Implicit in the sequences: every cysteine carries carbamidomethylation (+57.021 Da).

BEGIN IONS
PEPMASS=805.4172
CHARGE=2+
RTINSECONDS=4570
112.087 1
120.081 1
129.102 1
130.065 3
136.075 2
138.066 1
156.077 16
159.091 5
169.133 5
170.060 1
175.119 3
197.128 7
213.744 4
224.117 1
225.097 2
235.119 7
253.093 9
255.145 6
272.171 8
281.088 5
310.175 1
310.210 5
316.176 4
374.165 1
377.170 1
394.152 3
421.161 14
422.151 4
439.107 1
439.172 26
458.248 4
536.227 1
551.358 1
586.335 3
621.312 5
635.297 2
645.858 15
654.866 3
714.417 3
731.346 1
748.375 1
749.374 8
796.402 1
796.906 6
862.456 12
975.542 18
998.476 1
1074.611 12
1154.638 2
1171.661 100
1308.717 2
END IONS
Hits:
1. WDHPVLLQYWPR - 99%
Formula: C79H108N20O17
Share of listed intensity explained: 82%
Bonds covered: 10 of 11
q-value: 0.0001
Taxon: Dreissena polymorpha
Measured neutral mass: 1608.820 Da
Order not fixed by the main ion series: W1-D2
Ions assigned: 1171.661 y9+, 439.172 b3+, 975.542 y7+, 421.161 b3-H2O+, 862.456 y6+, 1074.611 y8+, 253.093 int(DH), 749.374 y5+, 272.171 y2+, 235.119 int(HP), 197.128 int(PV), 796.906 precursor-NH3++, 255.145 y2-NH3+, 621.312 y4+, 169.133 int(PV-CO), 159.091 W immonium, 310.210 int(PVL), 458.248 y3+, 175.119 y1+, 586.335 y9++, 654.866 y10++, 714.417 int(PVLLQY), 1154.638 y9-NH3+, 225.097 int(DH-CO), 136.075 Y immonium, 1308.717 y10+, 635.297 b5+, 112.087 R-NH3 immonium, 796.402 precursor-H2O++, 748.375 b6+, 551.358 int(PVLLQ), 536.227 b4+

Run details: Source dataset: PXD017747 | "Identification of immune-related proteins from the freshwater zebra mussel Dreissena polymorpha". organism=Dreissena polymorpha. Proteins were cut into peptides with trypsin. Instrument for these spectra: Q Exactive HF.